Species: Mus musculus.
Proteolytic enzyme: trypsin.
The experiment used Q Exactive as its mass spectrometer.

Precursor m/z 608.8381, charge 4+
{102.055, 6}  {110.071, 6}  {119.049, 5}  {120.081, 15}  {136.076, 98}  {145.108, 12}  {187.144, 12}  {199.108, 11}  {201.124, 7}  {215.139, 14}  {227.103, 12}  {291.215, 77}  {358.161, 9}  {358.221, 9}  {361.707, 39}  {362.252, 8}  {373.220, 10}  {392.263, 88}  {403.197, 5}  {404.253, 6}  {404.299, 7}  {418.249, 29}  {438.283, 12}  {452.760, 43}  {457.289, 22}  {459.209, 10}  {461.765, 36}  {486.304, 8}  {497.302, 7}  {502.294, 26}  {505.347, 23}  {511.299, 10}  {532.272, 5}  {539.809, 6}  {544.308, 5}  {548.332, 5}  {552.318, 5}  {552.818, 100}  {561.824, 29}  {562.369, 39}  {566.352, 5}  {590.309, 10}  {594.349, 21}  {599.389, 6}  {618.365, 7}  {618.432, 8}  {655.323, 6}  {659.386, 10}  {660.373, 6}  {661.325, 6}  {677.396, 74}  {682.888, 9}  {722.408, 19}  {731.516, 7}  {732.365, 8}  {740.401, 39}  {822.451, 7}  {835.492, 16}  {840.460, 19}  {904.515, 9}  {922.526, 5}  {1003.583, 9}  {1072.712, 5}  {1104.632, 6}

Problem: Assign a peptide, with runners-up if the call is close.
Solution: (itraq4)-NVVHQLSVTLEDLYN(deam)GITK(itraq4) - 0.99

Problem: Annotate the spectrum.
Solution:
y(1)	291.215
y(2)	392.263
y(3)	505.347
y(4)	562.369
y(5)	677.396
y(6)	840.460
b(2)	358.221
b(3)	457.289
b(4)	594.349
b(5)	722.408
b(5)^2+	361.707
b(6)	835.492
b(6)^2+	418.249
b(7)	922.526
b(7)^2+	461.765
b(8)^2+	511.299
b(9)^2+	561.824
b(10)^2+	618.365
b(11)^2+	682.888
b(12)^2+	740.401
y(5)-18	659.386
y(5)-17	660.373
y(6)-18	822.451
y(9)-18^2+	590.309
b(7)-18	904.515
b(7)-18^2+	452.760
b(8)-18	1003.583
b(8)-18^2+	502.294
b(9)-18	1104.632
b(9)-18^2+	552.818
a(4)	566.352
internal TL-28	187.144
internal LS	201.124
internal TL	215.139
internal LED	358.161
internal TLED	459.209
E immonium	102.055
H immonium	110.071
Y immonium	136.076
cleaved tag	145.108

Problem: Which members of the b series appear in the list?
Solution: b2, b3, b4, b5, b6, b7, b8, b9, b10, b11 and b12.